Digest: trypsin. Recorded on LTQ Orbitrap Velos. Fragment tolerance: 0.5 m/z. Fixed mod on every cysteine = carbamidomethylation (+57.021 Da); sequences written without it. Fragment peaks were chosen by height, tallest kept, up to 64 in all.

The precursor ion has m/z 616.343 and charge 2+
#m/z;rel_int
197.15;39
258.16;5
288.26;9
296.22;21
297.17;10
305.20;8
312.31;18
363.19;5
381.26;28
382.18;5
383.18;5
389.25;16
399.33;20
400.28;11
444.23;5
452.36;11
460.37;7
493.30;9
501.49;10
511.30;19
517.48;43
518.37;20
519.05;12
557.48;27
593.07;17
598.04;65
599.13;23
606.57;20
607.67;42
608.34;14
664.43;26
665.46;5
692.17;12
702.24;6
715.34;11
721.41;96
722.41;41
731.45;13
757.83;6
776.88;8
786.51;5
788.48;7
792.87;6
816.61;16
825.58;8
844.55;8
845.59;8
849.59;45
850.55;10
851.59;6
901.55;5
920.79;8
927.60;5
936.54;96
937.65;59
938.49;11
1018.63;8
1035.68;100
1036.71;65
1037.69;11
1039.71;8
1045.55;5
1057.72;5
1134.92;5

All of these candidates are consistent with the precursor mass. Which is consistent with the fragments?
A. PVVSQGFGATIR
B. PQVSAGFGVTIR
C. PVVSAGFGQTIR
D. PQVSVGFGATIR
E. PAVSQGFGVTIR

(A)
Matching b and y ions: 17 for A, 5 for B, 15 for C, 10 for D and 5 for E.

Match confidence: confident, 99%
Fragment assignments: 288.26 y2, 389.25 y3, 460.37 y4, 517.48 y5, 664.43 y6, 721.41 y7, 849.59 y8, 936.54 y9, 1035.68 y10, 197.15 b2, 296.22 b3, 383.18 b4, 511.30 b5, 715.34 b7, 1057.72 b11, 1018.63 y10-NH3, 493.30 b5-H2O, 825.58 b9-H2O, 927.60 b10-NH3, 607.67 precursor-H2O^2, 518.37 y5 M+1, 665.46 y6 M+1, 722.41 y7 M+1, 850.55 y8 M+1, 937.65 y9 M+1, 1036.71 y10 M+1